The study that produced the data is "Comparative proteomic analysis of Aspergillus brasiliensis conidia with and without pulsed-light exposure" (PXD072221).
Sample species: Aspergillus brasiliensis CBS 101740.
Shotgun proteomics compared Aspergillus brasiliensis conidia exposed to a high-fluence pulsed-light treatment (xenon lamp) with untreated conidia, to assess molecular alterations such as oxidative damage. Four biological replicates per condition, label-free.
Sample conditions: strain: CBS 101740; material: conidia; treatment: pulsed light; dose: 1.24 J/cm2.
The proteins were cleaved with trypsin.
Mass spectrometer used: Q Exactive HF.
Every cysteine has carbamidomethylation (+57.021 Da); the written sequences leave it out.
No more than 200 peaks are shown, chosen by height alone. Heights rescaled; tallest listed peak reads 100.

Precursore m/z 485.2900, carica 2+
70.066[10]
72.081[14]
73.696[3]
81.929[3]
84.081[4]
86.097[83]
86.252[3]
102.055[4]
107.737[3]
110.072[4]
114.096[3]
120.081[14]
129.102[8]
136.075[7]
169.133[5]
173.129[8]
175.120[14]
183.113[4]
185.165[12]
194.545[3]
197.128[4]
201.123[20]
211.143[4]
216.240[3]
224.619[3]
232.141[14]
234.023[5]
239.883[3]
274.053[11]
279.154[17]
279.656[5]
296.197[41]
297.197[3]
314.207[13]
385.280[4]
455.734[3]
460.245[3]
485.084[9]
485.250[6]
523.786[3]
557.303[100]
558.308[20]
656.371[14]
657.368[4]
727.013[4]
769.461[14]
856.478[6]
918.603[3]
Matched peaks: y1 (175.120), y2 (232.141), y4 (460.245), y5 (557.303), y5^2 (279.154), y6 (656.371), y7 (769.461), y8 (856.478), b2 (201.123), b3 (314.207), b2-H2O (183.113), b3-H2O (296.197), a2 (173.129), int VP-CO (169.133), int VP (197.128), imm(P) (70.066), imm(V) (72.081), imm(L/I) (86.097), imm(E) (102.055), y5^2+i (279.656), b3-H2O+i (297.197), y5+i (558.308)
Proposed peptide: LSLVPVEGR
Posterior probability: 99%
Molecular formula: C43H76N12O13; Monoisotopic mass: 968.5655 Da; Explained intensity: 76%; Backbone bonds with an ion: 7 of 8; Protein: PCI domain-containing protein (ASPBRDRAFT_114670, A0A1L9V2S8); Residues: 320-328; Measured neutral mass: 968.565 Da; Order taken from the database: V6-E7